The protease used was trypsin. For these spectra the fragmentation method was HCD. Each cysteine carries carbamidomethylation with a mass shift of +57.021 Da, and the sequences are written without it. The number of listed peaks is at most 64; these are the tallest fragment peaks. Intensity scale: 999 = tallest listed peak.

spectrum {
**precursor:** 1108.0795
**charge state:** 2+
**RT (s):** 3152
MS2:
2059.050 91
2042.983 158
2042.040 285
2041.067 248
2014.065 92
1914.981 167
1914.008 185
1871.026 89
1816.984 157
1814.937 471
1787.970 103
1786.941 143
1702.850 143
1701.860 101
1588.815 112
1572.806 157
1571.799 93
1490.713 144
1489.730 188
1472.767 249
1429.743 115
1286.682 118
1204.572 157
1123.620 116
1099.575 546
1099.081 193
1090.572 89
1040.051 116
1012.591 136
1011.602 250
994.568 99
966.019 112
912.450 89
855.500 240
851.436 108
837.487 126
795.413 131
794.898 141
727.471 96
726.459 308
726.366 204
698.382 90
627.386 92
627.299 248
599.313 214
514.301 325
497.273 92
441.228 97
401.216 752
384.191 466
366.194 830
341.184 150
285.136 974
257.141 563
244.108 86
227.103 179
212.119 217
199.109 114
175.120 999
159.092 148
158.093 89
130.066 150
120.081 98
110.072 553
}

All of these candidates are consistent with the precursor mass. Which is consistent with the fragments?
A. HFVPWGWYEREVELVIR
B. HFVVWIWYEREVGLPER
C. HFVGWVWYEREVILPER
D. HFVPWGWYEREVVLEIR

It is C, HFVGWVWYEREVILPER. Matched b and y ions per candidate: 4 for A, 9 for B, 20 for C and 4 for D.

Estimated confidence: 0.99
Peak identities: imm(H) = 110.072, imm(F) = 120.081, y1-NH3 = 158.093, imm(W) = 159.092, y1 = 175.120, int PE-CO = 199.109, int PE = 227.103, int GW = 244.108, a2 = 257.141, b2 = 285.136, b3-H2O = 366.194, y3-NH3 = 384.191, y3 = 401.216, b4 = 441.228, y4-NH3 = 497.273, y4 = 514.301, a5 = 599.313, b5 = 627.299, y5 = 627.386, a6 = 698.382, b6 = 726.366, y6 = 726.459, b12++ = 794.898, y7-H2O = 837.487, b13++ = 851.436, y7 = 855.500, b7 = 912.450, y15++ = 966.019, y8-NH3 = 994.568, y8 = 1011.602, p-H2O++ = 1099.081, p-NH3++ = 1099.575, y9-NH3 = 1123.620, b9 = 1204.572, y10-NH3 = 1286.682, y11-NH3 = 1472.767, b11 = 1489.730, b13 = 1701.860, b13 13C = 1702.850, b14 = 1814.937, y15-NH3 = 1914.008, b16 = 2041.067